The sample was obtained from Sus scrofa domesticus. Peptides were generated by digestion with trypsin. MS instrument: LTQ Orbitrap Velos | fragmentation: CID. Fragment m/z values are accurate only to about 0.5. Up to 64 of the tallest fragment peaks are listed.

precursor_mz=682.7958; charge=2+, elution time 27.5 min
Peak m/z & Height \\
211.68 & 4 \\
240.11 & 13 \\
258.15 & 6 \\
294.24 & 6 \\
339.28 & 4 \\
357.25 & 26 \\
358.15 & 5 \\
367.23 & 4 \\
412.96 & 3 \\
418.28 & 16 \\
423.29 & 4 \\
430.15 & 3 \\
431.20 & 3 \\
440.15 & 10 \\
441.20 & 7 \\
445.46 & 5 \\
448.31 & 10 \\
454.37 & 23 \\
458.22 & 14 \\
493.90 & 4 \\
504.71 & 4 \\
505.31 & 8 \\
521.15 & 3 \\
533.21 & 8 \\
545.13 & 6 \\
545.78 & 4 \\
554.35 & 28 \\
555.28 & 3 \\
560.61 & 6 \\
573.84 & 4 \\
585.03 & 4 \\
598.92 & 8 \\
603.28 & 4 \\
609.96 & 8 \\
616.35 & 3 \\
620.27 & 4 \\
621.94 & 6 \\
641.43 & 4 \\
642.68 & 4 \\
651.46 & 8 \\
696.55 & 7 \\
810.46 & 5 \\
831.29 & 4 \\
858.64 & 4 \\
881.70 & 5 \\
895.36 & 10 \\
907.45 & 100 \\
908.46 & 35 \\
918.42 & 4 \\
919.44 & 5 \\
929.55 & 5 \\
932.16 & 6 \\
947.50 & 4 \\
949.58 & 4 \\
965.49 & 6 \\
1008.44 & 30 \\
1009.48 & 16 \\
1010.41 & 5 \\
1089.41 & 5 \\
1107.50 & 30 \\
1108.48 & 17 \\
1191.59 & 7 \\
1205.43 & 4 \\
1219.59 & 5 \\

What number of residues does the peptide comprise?
Its length is 11 residues.

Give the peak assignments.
{"y3 +QDR": 418.28, "y4 +D": 533.21, "y6 +NY": 810.46, "y7 +P": 907.45, "y7^2": 454.37, "y8 +T": 1008.44, "y9 +V": 1107.50, "y9^2": 554.35, "b2 +C(+57.02)P": 258.15, "b3 +V": 357.25, "b4 +T": 458.22, "b5 +P": 555.28, "b8 +NYD": 947.50, "b2-H2O": 240.11, "b3-H2O": 339.28, "b4-H2O": 440.15, "b6-H2O": 651.46, "b8-H2O": 929.55, "a8": 919.44, "b3 M+1": 358.15, "y7 M+1": 908.46, "y8 M+1": 1009.48, "y9 M+1": 1108.48}

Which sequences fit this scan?
1. C(+57.02)PVTPNYDQDR [0.99]

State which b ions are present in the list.
b2, b3, b4, b5 and b8.